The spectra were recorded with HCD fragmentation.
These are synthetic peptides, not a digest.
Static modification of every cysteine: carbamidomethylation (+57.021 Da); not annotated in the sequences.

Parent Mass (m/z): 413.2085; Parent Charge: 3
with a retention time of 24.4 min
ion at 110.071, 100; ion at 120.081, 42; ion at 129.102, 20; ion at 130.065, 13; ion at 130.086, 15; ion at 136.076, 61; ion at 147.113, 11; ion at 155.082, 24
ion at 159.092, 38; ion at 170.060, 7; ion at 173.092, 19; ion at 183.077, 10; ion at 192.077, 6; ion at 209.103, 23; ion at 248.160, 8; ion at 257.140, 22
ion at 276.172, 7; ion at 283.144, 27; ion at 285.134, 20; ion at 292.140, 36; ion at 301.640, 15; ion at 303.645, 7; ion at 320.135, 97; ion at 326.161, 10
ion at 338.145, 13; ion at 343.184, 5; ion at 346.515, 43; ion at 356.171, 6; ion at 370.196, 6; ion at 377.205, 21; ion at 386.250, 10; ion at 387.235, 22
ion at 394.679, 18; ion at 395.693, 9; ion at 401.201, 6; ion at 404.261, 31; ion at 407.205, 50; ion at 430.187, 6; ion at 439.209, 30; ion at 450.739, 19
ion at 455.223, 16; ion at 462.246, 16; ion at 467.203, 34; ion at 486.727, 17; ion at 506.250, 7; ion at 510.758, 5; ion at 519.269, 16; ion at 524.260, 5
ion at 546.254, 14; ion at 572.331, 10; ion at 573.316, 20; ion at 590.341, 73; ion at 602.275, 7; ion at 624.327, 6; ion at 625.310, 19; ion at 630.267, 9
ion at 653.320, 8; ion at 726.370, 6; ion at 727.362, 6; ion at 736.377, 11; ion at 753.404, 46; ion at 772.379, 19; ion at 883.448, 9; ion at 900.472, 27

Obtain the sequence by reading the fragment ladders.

Given a precursor m/z of 413.2085 and a charge of 3+, the neutral mass equals 1236.604 Da.

y-ion series, C-terminus onward, starting at 19.018 (water plus a proton):
y1 147.113: +128.095 = K
y2 248.160: +101.047 = T
y3 404.261: +156.101 = R
y4 590.341: +186.080 = W
y5 753.404: +163.063 = Y
y6 900.472: +147.068 = F
Last y ion to whole peptide (MH+): 337.14 = a gap of unknown composition

Together the steps give (337.14 Da)FYWRTK, with each open stretch written as its mass.

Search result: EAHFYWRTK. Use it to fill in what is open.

EAH weighs 337.139, for the gap of 337.14.
The peptide's calculated mass is 1236.604 Da.

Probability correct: 99%
Assignments: 110.071 (imm. H) | 320.135 (b3-H2O) | 590.341 (y4) | 136.076 (imm. Y) | 407.205 (precursor-H2O+++) | 753.404 (y5) | 346.515 (y7+++) | 120.081 (imm. F) | 159.092 (imm. W) | 467.203 (b4-H2O) | 404.261 (y3) | 900.472 (y6) | 209.103 (int. AH) | 387.235 (y3-NH3) | 257.140 (int. HF-CO) | 377.205 (y5++) | 129.102 (y1-H2O) | 573.316 (y4-NH3) | 285.134 (int. HF) | 450.739 (y6++) | 173.092 (a2) | 486.727 (b7-H2O++) | 519.269 (y7++) | 130.086 (y1-NH3) | 546.254 (b8++) | 338.145 (b3) | 147.113 (y1) | 736.377 (y5-NH3) | 183.077 (b2-H2O) | 572.331 (y4-H2O) | 386.250 (y3-H2O) | 630.267 (b5-H2O) | 883.448 (y6-NH3) | 653.320 (int. FYWR) | 248.160 (y2) | 506.250 (int. YWR) | 370.196 (y8+++) | 356.171 (int. AHF) | 510.758 (y7-NH3++)